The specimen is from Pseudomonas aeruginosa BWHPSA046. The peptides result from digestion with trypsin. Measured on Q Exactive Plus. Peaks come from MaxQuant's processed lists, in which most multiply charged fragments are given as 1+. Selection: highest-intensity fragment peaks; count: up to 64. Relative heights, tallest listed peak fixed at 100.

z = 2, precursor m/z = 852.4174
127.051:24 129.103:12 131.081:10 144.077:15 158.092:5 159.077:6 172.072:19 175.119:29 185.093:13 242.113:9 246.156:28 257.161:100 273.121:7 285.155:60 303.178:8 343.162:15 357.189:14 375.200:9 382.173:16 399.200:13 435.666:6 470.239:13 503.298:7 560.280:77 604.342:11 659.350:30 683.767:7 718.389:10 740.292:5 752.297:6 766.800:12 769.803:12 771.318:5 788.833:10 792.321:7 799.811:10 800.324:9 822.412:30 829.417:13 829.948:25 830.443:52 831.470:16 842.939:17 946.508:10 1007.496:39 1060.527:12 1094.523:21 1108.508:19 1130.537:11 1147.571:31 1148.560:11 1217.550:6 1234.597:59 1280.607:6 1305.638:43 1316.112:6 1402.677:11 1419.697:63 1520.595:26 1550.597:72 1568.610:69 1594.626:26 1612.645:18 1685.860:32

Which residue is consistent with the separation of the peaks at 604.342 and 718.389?
It works out to 114.047, which fits asparagine (N) (residue mass 114.043).

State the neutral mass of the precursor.
1702.820 Da. Working: subtract the proton mass 1.00728 from the m/z, then multiply by 2.

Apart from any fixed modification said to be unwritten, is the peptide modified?
Yes, the following: carbamidomethylation on the N-terminus.

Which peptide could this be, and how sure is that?
[Carbamidomethyl]-NLNASSNDLNTSLQR
Chance of being right: 0.85
Next best: another sequence or form, 0.15

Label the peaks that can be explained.
y(1) at 175.119, y(2) at 303.178, y(4) at 503.298, y(5) at 604.342, y(6) at 718.389, y(7) at 831.470, y(8) at 946.508, y(9) at 1060.527, y(10) at 1147.571, y(11) at 1234.597, y(12) at 1305.638, y(13) at 1419.697, b(1) at 172.072, b(2) at 285.155, b(3) at 399.200, b(4) at 470.239, y(1)-NH3 at 158.092, y(10)-NH3 at 1130.537, y(13)-NH3 at 1402.677, b(3)-NH3 at 382.173, a(1) at 144.077, a(2) at 257.161, internal AS-CO at 131.081, internal AS at 159.077, internal NAS at 273.121, internal NDL at 343.162

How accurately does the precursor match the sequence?
The calculated m/z is 852.4190, so the error is -1.9 ppm.

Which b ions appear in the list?
b1, b2, b3 and b4.

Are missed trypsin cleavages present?
No site was missed.

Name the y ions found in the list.
y1, y2, y4, y5, y6, y7, y8, y9, y10, y11, y12 and y13.